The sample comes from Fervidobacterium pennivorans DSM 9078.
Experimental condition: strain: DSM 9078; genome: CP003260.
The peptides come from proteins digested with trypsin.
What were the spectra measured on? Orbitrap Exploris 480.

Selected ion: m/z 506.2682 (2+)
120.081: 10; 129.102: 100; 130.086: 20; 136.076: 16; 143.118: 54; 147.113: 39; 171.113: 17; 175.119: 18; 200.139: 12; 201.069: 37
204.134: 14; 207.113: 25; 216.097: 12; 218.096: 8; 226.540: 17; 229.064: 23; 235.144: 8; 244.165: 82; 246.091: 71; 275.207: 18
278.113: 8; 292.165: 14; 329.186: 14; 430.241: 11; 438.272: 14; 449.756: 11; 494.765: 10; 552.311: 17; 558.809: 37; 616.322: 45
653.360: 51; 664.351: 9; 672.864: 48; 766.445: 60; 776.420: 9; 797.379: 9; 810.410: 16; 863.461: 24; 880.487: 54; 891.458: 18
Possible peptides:
  MNLTNYKK - 99%
Calculated mass: 1010.5219 Da; Precursor error: -0.1 ppm; Share of listed intensity explained: 48%; Bonds covered: 7 of 7; Protein: glutamate formimidoyltransferase (Ferpe_1011, H9UC77); Position in protein: 230-237; Termini: one end was not made by the enzyme
Fragment assignments: y1-H2O = 129.10, y1-NH3 = 130.09, Y immonium = 136.08, y1 = 147.11, a2 = 218.10, b2-NH3 = 229.06, b2 = 246.09, y2 = 275.21, y3 = 438.27, y4 = 552.31, y5 = 653.36, y6 = 766.45, y7-NH3 = 863.46, y7 = 880.49